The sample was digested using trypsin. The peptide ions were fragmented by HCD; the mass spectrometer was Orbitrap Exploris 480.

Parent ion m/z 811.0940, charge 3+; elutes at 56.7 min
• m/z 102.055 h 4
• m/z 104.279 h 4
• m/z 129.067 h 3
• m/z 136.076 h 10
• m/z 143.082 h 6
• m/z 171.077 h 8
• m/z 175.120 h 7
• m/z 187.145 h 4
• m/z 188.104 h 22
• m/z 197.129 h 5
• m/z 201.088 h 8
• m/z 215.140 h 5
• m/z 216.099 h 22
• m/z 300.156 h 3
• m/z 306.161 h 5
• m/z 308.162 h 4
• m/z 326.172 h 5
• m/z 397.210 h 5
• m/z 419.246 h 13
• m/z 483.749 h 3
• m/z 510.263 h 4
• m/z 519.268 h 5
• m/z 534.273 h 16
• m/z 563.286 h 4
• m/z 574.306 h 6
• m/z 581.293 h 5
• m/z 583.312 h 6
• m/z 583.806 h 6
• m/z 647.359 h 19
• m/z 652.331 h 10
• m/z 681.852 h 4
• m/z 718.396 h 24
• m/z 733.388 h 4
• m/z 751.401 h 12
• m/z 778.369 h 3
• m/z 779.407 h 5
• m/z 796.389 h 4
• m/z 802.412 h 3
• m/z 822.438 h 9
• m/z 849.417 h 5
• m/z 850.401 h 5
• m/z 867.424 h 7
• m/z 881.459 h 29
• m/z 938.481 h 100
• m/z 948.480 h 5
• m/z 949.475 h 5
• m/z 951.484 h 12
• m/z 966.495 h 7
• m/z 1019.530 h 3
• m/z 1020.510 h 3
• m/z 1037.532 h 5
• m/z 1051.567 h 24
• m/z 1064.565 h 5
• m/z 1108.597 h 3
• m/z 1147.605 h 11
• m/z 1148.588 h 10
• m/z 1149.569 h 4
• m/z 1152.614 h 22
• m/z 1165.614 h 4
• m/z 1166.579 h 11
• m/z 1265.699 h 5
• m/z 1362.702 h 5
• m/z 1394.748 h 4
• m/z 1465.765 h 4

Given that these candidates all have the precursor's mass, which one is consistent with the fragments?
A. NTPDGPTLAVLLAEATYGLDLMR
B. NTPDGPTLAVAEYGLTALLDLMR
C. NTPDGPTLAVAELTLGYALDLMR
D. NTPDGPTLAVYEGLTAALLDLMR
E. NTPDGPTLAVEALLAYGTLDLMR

The peptide is NTPDGPTLAVAELTLGYALDLMR (C). b and y ions matched in the spectrum: 12 for A, 16 for B, 20 for C, 12 for D and 15 for E.

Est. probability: 99%
Fragment assignments: 175.120 -> y1; 306.161 -> y2; 419.246 -> y3; 534.273 -> y4; 647.359 -> y5; 718.396 -> y6; 881.459 -> y7; 938.481 -> y8; 1051.567 -> y9; 1152.614 -> y10; 1265.699 -> y11; 1394.748 -> y12; 733.388 -> y13++; 1108.597 -> y21++; 216.099 -> b2; 796.389 -> b8; 867.424 -> b9; 966.495 -> b10; 1037.532 -> b11; 1166.579 -> b12; 778.369 -> b8-H2O; 849.417 -> b9-H2O; 850.401 -> b9-NH3; 948.480 -> b10-H2O; 949.475 -> b10-NH3; 1019.530 -> b11-H2O; 1020.510 -> b11-NH3; 1362.702 -> b14-H2O; 188.104 -> a2; 187.145 -> internal-TL-CO; 197.129 -> internal-TL-H2O; 201.088 -> internal-AE; 215.140 -> internal-TL; 300.156 -> internal-VAE; 581.293 -> internal-PDGPTL; 102.055 -> imm. E; 136.076 -> imm. Y